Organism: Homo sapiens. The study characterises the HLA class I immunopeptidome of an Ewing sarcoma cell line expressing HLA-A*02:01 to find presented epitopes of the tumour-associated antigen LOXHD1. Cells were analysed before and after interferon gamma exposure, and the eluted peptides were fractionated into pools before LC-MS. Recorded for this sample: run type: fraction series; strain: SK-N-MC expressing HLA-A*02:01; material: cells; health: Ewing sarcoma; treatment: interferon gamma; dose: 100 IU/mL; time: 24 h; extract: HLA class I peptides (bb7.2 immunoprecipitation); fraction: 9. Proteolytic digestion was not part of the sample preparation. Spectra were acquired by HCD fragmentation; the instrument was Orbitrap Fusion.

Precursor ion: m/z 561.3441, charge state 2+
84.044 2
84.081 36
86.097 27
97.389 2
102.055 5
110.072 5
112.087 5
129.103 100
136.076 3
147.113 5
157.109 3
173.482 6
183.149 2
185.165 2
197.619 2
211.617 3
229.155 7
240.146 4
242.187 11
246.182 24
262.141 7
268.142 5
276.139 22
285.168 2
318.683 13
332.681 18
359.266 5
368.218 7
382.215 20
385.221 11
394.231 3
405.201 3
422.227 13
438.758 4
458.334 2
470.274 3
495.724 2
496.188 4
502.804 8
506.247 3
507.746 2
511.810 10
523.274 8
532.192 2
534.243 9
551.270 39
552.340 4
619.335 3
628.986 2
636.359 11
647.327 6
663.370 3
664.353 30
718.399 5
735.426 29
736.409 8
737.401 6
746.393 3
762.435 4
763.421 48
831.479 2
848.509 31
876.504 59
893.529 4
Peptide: RQHEIVLKV
Probability correct: 0.99
Mods: none
Elemental formula: C50H88N16O13
Explained intensity: 68%
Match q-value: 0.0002
Protein: Nuclear pore complex protein Nup133 (NUP133, Q8WUM0)
Protein positions: 780-788
Taxon: Homo sapiens
Neutral mass: 1120.674 Da
Fragment assignments: 876.504 [b7], 763.421 [b6], 551.270 [b4], 84.081 [immonium K-NH3], 848.509 [a7], 664.353 [b5], 735.426 [a6], 86.097 [immonium L/I], 246.182 [y2], 276.139 [b4 2+], 382.215 [b6 2+], 332.681 [b5 2+], 422.227 [b3], 242.187 [internal-LK], 636.359 [a5], 534.243 [b4-NH3], 502.804 [b8 2+], 523.274 [a4], 229.155 [y2-NH3], 647.327 [b5-NH3], 102.055 [immonium E], 110.072 [immonium H], 112.087 [immonium R-NH3], 268.142 [b2-NH3], 359.266 [y3], 552.340 [precursor-H2O 2+], 438.758 [b7 2+], 394.231 [a3], 746.393 [b6-NH3], 405.201 [b3-NH3], 285.168 [b2], 84.044 [immonium E-H2O], 458.334 [y4]